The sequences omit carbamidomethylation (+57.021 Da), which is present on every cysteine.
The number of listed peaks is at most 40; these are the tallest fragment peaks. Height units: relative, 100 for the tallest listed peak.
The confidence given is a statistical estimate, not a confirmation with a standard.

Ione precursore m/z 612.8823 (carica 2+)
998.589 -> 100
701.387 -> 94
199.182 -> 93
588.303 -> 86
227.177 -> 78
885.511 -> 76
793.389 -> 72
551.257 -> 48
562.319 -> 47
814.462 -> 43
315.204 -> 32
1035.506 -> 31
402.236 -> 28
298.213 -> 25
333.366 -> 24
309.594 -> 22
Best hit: ILLALIGESPAK, 99%
Mods: none | Elemental formula: C57H101N13O16 | Matched intensity: 73% | Backbone bonds with an ion: 7 of 11 | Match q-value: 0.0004 | From protein: Annexin (BV898_07364, A0A1W0WTK3) | Location: 397-408 | Taxon: Hypsibius exemplaris | Order not shown by the fragments: G7-E8, P10-K12
Labelled peaks: 315.204 y3, 402.236 y4, 588.303 y6, 701.387 y7, 814.462 y8, 885.511 y9, 998.589 y10, 227.177 b2, 199.182 a2, 298.213 int. LLA

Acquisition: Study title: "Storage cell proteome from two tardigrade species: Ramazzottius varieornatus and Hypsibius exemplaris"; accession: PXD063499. The study covers Ramazzottius varieornatus and Hypsibius exemplaris. Sample details: material: storage cells; treatment: starved 48 h. The peptides result from digestion with trypsin. The spectra come from Orbitrap Exploris 480, and fragmentation was by HCD.